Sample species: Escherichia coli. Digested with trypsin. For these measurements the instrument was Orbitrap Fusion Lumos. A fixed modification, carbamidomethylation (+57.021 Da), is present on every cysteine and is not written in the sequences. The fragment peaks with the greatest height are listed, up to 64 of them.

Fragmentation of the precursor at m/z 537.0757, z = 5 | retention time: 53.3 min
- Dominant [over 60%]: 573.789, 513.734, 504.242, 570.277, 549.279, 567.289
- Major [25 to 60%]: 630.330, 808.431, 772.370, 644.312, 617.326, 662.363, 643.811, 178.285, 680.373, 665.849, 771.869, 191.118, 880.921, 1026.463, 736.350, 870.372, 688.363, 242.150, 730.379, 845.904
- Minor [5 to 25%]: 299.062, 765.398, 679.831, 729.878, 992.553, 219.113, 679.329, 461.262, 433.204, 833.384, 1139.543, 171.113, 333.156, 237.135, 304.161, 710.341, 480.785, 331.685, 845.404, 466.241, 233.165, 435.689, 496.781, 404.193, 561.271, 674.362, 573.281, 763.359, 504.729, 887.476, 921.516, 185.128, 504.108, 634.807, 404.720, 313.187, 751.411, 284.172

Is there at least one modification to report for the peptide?
No reportable modification.

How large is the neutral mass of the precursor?
That works out to 2680.342 Da: (m/z − 1.00728) × 5.

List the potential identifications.
VHSAATIAGIAFANAFLGVCHSMAHK
Reliability: almost certain
Other possibilities: n/a

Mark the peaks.
284.17 = y2, 573.28 = y5, 710.34 = y6, 870.37 = y7, 435.69 = y7^2, 1026.46 = y9, 513.73 = y9^2, 1139.54 = y10, 570.28 = y10^2, 643.81 = y11^2, 679.33 = y12^2, 736.35 = y13^2, 771.87 = y14^2, 845.40 = y15^2, 880.92 = y16^2, 237.14 = b2, 466.24 = b5, 567.29 = b6, 680.37 = b7, 751.41 = b8, 808.43 = b9, 404.72 = b9^2, 921.52 = b10, 461.26 = b10^2, 992.55 = b11, 496.78 = b11^2, 504.73 = y9-H2O^2, 561.27 = y10-H2O^2, 634.81 = y11-H2O^2, 763.36 = y14-NH3^2, 549.28 = b6-H2O, 662.36 = b7-H2O, 331.69 = b7-H2O^2, 171.11 = int. GI, 185.13 = int. IA, 191.12 = int. AF-CO, 219.11 = int. AF, 242.15 = int. IAG, 313.19 = int. AGIA, 333.16 = int. FAN, 404.19 = int. AFAN, 644.31 = y11^2 13C, 679.83 = y12^2 13C, 772.37 = y14^2 13C, 845.90 = y15^2 13C

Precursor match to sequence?
The deviation from the calculated m/z of 537.0746 is +2.0 ppm.

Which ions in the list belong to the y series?
y2, y5, y6, y7, y9, y10, y11, y12, y13, y14, y15 and y16.

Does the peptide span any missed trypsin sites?
No.

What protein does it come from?
Bifunctional aldehyde-alcohol dehydrogenase AdhE (adhE, P0A9Q8), residues 703 to 728.